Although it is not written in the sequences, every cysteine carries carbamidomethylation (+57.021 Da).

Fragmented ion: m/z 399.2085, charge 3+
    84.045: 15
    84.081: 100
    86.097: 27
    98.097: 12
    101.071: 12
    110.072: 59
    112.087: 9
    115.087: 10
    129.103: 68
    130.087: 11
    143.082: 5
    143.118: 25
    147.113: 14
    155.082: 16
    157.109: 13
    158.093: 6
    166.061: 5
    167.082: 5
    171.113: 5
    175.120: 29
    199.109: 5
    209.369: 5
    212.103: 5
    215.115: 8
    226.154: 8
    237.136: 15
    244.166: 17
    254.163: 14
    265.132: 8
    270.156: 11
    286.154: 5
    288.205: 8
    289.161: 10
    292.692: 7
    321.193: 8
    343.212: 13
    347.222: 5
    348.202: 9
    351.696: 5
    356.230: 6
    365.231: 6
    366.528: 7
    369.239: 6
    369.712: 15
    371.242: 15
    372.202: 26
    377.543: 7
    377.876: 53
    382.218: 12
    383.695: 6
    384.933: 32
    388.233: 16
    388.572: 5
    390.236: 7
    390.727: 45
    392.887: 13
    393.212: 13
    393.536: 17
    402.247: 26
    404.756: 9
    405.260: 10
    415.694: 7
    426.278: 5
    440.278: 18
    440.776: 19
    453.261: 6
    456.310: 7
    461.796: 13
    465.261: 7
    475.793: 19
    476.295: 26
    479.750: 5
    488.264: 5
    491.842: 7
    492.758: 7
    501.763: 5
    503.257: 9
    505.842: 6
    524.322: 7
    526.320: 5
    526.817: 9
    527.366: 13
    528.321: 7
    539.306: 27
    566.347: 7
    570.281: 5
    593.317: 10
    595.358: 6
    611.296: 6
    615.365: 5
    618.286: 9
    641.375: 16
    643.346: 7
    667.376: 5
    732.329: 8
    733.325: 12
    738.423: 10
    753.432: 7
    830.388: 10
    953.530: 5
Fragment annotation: 175.12 is y1, 288.21 is y2, 402.25 is y3, 539.31 is y4, 270.16 is y4 2+, 254.16 is b2, 382.22 is b3, 265.13 is b4 2+, 157.11 is y1-H2O, 158.09 is y1-NH3, 237.14 is b2-NH3, 465.26 is b4-CH4SO, 593.32 is b5-CH4SO, 377.88 is precursor-CH4SO 3+, 393.54 is precursor-NH3 3+, 84.05 is imm Q-NH3, 86.10 is imm L/I, 101.07 is imm Q, 110.07 is imm H, 112.09 is imm R-NH3
Ranked matches:
1. RPQM[Oxidation]QHNLR (confidence 99%)
Modifications: oxidation on M4
Formula: C48H82N20O14S
Monoisotopic mass: 1194.6040 Da
Explained intensity: 28%
Cleavages seen: 7 of 8
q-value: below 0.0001
Measured neutral mass: 1194.604 Da
Probably co-isolated: KVHPNDDVNR, charge 3, m/z 398.54; its peaks: 289.16 is y2, 365.23 is b3, 388.23 is y3, 503.26 is y4, 618.29 is y5, 732.33 is y6

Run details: Species of origin: Burkholderia sp. H5.7(2011). Recorded for this sample: strain: SRS-46; genome: SAMN08567954; material: cells; treatment: untreated (no uranium); dose: 0 µM uranium; time: 1 day; medium: 4 M medium with 0.04% yeast extract. The sample was digested using trypsin. Analysis was carried out on Q Exactive.